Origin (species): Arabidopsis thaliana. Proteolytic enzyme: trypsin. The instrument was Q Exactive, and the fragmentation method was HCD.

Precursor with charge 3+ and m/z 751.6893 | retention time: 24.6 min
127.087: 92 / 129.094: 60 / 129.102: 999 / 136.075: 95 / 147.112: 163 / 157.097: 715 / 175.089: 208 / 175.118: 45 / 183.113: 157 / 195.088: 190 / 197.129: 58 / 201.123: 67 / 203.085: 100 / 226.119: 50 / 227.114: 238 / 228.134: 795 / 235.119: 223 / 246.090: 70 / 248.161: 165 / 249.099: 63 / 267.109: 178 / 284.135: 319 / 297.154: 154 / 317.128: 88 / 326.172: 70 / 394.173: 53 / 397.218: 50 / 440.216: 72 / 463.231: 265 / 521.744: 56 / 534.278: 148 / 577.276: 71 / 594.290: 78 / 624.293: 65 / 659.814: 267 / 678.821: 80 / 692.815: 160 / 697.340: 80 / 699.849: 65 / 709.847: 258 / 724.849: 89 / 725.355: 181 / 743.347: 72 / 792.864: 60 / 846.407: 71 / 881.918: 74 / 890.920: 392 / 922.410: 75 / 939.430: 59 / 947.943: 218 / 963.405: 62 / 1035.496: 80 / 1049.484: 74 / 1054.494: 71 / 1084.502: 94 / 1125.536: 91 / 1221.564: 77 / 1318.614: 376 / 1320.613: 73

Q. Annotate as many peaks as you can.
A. [(227.11, "y2"), (284.14, "y3"), (397.22, "y4"), (534.28, "y5"), (1084.50, "y11"), (1221.56, "y12"), (1318.61, "y13"), (659.81, "y13^2"), (792.86, "y15^2"), (890.92, "y17^2"), (947.94, "y18^2"), (157.10, "b2"), (228.13, "b3"), (881.92, "y17-18^2"), (939.43, "y18-17^2"), (129.10, "a2"), (175.09, "int(AM-28)"), (195.09, "int(HG)"), (197.13, "int(PV)"), (203.09, "int(AM)"), (235.12, "int(HP)"), (246.09, "int(MN)"), (249.10, "int(EH-18)"), (267.11, "int(EH)"), (317.13, "int(AMN)"), (326.17, "int(PVE)"), (440.22, "int(NPVE)"), (463.23, "int(PVEH)"), (697.34, "int(PVEHPH)")]

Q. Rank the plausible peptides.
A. GVAMNPVEHPHGGGNHQHIGHA (very strong, 99%)

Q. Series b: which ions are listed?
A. b2 and b3.